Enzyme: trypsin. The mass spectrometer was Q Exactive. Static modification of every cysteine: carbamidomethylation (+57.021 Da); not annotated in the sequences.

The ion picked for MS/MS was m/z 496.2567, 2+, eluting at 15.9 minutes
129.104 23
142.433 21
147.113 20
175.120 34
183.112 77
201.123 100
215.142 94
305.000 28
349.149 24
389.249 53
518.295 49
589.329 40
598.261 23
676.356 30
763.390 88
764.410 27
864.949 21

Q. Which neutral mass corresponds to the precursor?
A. 990.499 Da = 2 × (m/z − 1.00728).

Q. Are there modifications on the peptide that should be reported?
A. No.

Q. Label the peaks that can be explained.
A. 175.120 [y(1)] | 389.249 [y(3)] | 518.295 [y(4)] | 589.329 [y(5)] | 676.356 [y(6)] | 763.390 [y(7)] | 201.123 [a(2)]

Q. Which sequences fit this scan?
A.
1) EVSSAEITR, 0.99

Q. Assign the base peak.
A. Peak at m/z 201.123, assigned a(2): the first 2 residues (EV), charge 1+, minus CO.

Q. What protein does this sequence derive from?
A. Glutamyl-tRNA(Gln) amidotransferase subunit A (gatA, P9WQA1), residues 20 to 28.

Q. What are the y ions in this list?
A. y1, y3, y4, y5, y6 and y7.

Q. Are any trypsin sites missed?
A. Zero.